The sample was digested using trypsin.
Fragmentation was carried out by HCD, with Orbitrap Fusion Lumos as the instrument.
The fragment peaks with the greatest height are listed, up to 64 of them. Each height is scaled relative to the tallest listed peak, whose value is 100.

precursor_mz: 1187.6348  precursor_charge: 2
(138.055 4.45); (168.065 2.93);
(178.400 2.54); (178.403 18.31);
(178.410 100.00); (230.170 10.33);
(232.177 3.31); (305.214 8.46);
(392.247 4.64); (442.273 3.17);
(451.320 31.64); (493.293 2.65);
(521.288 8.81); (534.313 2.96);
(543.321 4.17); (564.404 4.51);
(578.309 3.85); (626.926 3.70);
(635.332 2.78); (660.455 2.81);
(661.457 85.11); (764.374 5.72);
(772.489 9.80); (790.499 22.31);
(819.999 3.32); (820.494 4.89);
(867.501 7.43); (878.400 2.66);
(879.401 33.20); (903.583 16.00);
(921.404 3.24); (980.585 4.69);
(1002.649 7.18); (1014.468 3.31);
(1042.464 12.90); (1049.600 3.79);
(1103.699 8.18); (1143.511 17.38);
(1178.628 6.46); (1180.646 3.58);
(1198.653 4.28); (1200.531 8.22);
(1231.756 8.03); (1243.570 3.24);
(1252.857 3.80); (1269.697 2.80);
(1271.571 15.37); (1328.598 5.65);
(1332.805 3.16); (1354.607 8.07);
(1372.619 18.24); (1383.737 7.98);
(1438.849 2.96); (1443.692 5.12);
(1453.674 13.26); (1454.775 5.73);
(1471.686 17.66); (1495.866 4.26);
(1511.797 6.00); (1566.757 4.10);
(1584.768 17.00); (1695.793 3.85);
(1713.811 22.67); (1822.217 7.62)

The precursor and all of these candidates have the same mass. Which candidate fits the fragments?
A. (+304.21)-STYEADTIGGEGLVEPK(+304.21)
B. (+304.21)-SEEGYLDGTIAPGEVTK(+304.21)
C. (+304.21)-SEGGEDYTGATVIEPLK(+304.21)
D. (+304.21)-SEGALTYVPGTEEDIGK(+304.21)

The answer is C. Matches among the b and y ions: 3 for A, 3 for B, 24 for C and 5 for D.

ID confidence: 99%
Peak assignments: cleaved tag = 305.214 | b1 = 392.247 | y1 = 451.320 | a2 = 493.293 | b2 = 521.288 | y2 = 564.404 | b3 = 578.309 | b4 = 635.332 | y3 = 661.457 | b5 = 764.374 | y4-H2O = 772.489 | y4 = 790.499 | b6 = 879.401 | y5 = 903.583 | y6 = 1002.649 | a7 = 1014.468 | b7 = 1042.464 | y7 = 1103.699 | b8 = 1143.511 | prec-H2O++ = 1178.628 | b9 = 1200.531 | y9 = 1231.756 | a10 = 1243.570 | b10 = 1271.571 | y10 = 1332.805 | b11-H2O = 1354.607 | b11 = 1372.619 | a12 = 1443.692 | b12-H2O = 1453.674 | b12 = 1471.686 | y11 = 1495.866 | b13-H2O = 1566.757 | b13 = 1584.768 | b14-H2O = 1695.793 | b14 = 1713.811